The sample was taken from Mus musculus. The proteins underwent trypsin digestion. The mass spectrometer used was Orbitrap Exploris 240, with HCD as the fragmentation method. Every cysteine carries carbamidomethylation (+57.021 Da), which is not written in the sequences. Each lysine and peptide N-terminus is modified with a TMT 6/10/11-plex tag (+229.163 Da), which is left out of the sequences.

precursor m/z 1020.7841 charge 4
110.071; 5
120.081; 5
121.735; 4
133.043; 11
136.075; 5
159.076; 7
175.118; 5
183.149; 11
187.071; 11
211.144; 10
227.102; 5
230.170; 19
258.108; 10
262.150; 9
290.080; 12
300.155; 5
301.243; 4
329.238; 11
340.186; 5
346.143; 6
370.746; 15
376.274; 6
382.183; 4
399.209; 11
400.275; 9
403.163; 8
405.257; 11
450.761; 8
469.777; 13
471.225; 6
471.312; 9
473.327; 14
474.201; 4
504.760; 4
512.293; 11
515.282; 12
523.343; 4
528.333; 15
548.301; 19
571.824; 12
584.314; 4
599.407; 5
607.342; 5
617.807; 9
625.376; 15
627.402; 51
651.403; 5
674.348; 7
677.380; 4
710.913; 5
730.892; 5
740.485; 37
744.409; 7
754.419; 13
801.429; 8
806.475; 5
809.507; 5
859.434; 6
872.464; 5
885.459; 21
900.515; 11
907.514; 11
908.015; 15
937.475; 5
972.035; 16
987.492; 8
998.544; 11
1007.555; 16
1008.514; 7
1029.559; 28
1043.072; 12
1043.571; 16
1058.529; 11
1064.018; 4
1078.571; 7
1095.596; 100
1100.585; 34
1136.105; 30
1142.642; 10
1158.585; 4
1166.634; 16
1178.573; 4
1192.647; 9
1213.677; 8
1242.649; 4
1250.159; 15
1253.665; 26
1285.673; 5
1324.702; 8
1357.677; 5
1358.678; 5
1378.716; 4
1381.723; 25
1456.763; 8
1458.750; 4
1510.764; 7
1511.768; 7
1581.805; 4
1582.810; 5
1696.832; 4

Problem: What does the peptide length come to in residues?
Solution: Residues: 35.

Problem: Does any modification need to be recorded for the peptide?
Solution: No, none to report.

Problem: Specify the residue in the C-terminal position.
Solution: Arginine, written R.

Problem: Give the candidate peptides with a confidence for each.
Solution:
#1 VAAGVLCELAQDKEAADAIDAEGASAPLMELLHSR - 99%

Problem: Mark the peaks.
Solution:
y9 1095.596
b5 627.402
b6 740.485
b17 2+ 1100.585
b18 2+ 1136.105
b8 1029.559
y11 1253.665
y13 1381.723
y7 885.459
y9 2+ 548.301
whole tag 230.170
b16 2+ 13C 1043.571
y10 1166.634
b15 2+ 1007.555
b14 2+ 972.035
b20 2+ 1250.159
y5 625.376
b4 528.333
b13 2+ 13C 908.015
y6 754.419
int. CE 290.080
b16 2+ 1043.072
int. AD 187.071
int. PL-CO 183.149
imm C(cam) 133.043
y8 998.544
y4 512.293
b1 329.238
b7 900.515
y3 399.209
b13 2+ 907.514
b9 1142.642
int. AAD 258.108
int. PL 211.144
b2 400.275
b19 2+ 1192.647
y2 262.150
b3 471.312
b10 1213.677
y12 1324.702
b12 1456.763
int. LCE 403.163
y14 13C 1511.768
y9-NH3 1078.571
y14 1510.764
int. AS 159.076
int. PLME 471.225
int. DAI 300.155
y15 13C 1582.810
b21 2+ 1285.673
y1 175.118
a5 599.407
imm H 110.071
y3-NH3 382.183
int. CELA 474.201
y15 1581.805
a1 301.243
int. PLMEL 584.314
y16 1696.832
b23 2+ 1378.716

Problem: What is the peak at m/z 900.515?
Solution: That peak, m/z 900.515, is b7: the first 7 residues (VAAGVLC), charge 1+.

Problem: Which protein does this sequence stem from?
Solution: Junction plakoglobin (Jup, Q02257), residues 603 to 637.